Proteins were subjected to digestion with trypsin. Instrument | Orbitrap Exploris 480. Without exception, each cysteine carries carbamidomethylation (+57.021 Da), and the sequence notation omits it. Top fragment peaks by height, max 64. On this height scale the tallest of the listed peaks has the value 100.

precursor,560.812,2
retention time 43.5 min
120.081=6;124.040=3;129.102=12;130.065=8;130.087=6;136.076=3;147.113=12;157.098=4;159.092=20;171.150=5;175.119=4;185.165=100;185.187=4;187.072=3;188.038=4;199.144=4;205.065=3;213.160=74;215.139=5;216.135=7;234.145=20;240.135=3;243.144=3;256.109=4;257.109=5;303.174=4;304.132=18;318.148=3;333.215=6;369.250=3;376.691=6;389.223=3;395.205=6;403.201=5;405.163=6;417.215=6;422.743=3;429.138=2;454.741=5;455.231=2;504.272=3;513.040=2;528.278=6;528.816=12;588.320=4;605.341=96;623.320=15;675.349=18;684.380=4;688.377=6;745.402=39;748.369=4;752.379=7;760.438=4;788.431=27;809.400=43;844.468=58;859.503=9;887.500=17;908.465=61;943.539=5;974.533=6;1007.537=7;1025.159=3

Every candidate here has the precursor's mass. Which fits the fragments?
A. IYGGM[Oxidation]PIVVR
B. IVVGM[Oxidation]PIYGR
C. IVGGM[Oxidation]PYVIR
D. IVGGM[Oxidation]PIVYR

Candidate B: IVVGM[Oxidation]PIYGR.

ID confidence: 0.99
Peak annotations:
mz,ion
185.165,a2
605.341,y5
213.160,b2
908.465,y8
844.468,y8-CH4SO
809.400,y7
745.402,y7-CH4SO
304.132,VGM[Oxidation] internal
528.816,precursor-CH4SO++
129.102,VG-CO internal
752.379,y6
1007.537,y9
395.205,y3
688.377,y6-CH4SO
376.691,y6++
171.150,VV-CO internal
943.539,y9-CH4SO
454.741,y8++
403.201,VVGM[Oxidation] internal
303.174,y5++
175.119,y1
588.320,y5-NH3
157.098,VG internal
199.144,VV internal
369.250,b4
205.065,GM[Oxidation] internal
504.272,y9++
136.076,immonium Y